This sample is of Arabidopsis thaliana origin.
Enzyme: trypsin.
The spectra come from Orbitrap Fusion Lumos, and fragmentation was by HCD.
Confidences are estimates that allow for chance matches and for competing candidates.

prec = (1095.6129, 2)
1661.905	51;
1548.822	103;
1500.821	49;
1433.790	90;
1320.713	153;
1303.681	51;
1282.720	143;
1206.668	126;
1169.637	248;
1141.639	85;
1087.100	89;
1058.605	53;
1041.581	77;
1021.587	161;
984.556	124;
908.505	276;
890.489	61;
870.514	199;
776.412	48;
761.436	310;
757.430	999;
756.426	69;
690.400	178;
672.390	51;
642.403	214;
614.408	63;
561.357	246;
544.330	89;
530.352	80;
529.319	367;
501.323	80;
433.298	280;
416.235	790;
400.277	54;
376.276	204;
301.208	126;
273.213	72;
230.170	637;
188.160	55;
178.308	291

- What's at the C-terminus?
  Lysine, written K.

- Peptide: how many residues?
  Peptide length = 16 residues.

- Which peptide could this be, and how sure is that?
  [+229.1629]-ADLLDINGQIFAEQGK[+229.1629]
How sure: high, 99%

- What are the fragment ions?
  230.17 is intact tag, 273.21 is a(1), 301.21 is b(1), 376.28 is y(1), 416.24 is b(2), 433.30 is y(2), 501.32 is a(3), 529.32 is b(3), 544.33 is y(3)-NH3, 561.36 is y(3), 614.41 is a(4), 642.40 is b(4), 672.39 is y(4)-H2O, 690.40 is y(4), 757.43 is b(5), 761.44 is y(5), 870.51 is b(6), 890.49 is y(6)-H2O, 908.51 is y(6), 984.56 is b(7), 1021.59 is y(7), 1041.58 is b(8), 1087.10 is precursor-NH3++, 1141.64 is a(9), 1169.64 is b(9), 1206.67 is y(9), 1282.72 is b(10), 1303.68 is y(10)-NH3, 1320.71 is y(10), 1433.79 is y(11), 1500.82 is b(12), 1548.82 is y(12), 1661.91 is y(13)

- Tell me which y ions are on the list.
  y1, y2, y3, y4, y5, y6, y7, y9, y10, y11, y12 and y13.

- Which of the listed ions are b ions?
  b1, b2, b3, b4, b5, b6, b7, b8, b9, b10 and b12.